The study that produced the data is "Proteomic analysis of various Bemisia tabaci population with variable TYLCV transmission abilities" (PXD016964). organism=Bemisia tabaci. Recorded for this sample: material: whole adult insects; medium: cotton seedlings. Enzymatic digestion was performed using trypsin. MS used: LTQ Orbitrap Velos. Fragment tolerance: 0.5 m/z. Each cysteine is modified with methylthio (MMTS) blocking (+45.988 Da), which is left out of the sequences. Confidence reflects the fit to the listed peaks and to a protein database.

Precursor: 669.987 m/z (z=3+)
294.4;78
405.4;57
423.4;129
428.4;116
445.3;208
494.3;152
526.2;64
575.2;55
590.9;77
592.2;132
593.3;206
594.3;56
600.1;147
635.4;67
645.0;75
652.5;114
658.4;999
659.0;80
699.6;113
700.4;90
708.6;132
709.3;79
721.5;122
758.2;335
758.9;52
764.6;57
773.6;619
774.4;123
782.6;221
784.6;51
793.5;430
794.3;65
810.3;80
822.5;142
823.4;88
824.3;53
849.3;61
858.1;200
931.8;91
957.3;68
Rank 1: SGSNVFSMFTQTQVAEFK (confidence 99%)
Mods: none
Formula: C89H134N22O29S
Explained intensity: 64%
Backbone bonds with an ion: 11 of 17
Residues whose order the peaks leave open: S1-V5, S7-M8, T10-Q11
Peak assignments:
773.6 → y13-18^2+
793.5 → b15^2+
758.2 → b14^2+
782.6 → y13^2+
445.3 → b5
593.3 → y5
858.1 → b16^2+
494.3 → y4
600.1 → y10^2+
822.5 → y7
592.2 → b6
708.6 → b13^2+
423.4 → y3
721.5 → y6
931.8 → b17^2+
823.4 → y7 M+1
810.3 → b8
294.4 → y2
590.9 → y10-18^2+
957.3 → b9
635.4 → b12-18^2+
526.2 → y9^2+
594.3 → y5 M+1
784.6 → b15-18^2+